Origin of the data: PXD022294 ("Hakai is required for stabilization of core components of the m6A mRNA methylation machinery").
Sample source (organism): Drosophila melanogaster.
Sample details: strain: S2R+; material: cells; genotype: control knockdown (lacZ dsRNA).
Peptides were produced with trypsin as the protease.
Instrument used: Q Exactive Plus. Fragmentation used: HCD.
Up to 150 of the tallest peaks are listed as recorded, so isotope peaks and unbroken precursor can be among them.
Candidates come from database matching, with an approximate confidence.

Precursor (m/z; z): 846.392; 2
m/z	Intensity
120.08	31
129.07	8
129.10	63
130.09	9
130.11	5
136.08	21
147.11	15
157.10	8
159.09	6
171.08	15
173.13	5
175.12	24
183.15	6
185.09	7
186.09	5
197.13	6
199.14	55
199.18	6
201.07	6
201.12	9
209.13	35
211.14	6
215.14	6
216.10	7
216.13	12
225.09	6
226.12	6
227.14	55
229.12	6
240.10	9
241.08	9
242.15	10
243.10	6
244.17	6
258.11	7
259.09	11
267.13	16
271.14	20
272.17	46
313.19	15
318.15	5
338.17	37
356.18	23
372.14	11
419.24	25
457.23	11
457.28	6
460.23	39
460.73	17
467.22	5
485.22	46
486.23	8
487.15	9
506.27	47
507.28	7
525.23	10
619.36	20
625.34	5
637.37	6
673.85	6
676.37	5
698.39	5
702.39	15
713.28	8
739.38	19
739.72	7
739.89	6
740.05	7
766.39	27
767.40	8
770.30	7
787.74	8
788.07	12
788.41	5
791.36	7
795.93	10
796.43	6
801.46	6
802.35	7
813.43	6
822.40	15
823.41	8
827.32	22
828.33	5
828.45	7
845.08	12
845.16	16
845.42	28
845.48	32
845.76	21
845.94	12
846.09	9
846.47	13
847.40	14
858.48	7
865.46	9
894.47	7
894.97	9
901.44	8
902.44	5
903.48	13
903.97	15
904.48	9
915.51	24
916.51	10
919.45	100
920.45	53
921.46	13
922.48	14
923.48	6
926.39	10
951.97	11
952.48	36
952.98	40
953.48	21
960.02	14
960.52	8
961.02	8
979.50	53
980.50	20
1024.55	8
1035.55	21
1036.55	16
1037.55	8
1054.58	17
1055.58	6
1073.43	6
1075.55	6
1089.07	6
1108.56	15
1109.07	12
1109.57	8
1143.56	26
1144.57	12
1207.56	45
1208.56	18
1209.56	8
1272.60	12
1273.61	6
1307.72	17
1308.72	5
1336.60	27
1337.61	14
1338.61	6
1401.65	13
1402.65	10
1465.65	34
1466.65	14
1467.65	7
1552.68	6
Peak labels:
175.12 y1 +R
272.17 y2 +P
419.24 y3 +F
506.27 y4 +S
619.36 y5 +I
766.39 y6 +M(+15.99)
865.46 y7 +V
922.48 y8 +G
979.50 y9 +G
1207.56 y10 +C(+125.05)
1336.60 y11 +E
1465.65 y12 +E
1552.68 y13 +S
227.14 b2 +(+26.02)-IS
356.18 b3 +E
485.22 b4 +E
713.28 b5 +C(+125.05)
770.30 b6 +G
827.32 b7 +G
926.39 b8 +V
1073.43 b9 +M(+15.99)
702.39 y6-CH4SO
801.46 y7-CH4SO
858.48 y8-CH4SO
915.51 y9-CH4SO
1143.56 y10-CH4SO
1272.60 y11-CH4SO
1401.65 y12-CH4SO
209.13 b2-H2O
338.17 b3-H2O
467.22 b4-H2O
199.14 a2
457.23 a4
129.10 internal GV-CO
157.10 internal GV
173.13 internal IS-CO
201.12 internal IS
241.08 internal EE-H2O
259.09 internal EE
487.15 internal EEC(+125.05)
120.08 F immonium
130.11 internal GV-CO isotope
486.23 b4 isotope
507.28 y4 isotope
767.40 y6 isotope
828.33 b7 isotope
916.51 y9-CH4SO isotope
923.48 y8 isotope
980.50 y9 isotope
1144.57 y10-CH4SO isotope
1208.56 y10 isotope
1209.56 y10 2nd isotope
1273.61 y11-CH4SO isotope
1337.61 y11 isotope
1338.61 y11 2nd isotope
1402.65 y12-CH4SO isotope
1466.65 y12 isotope
1467.65 y12 2nd isotope
Proposed peptide: (+26.02)-ISEEC(+125.05)GGVM(+15.99)ISFPR
Est. probability: 0.90
PTMs: an acetaldehyde adduct on the N-terminus, N-ethylmaleimide on C5 and oxidation on M9 | Theoretical neutral mass: 1690.7695 Da | Backbone bonds with an ion: 13 of 13 | Species: Drosophila melanogaster | Measured neutral mass: 1690.769 Da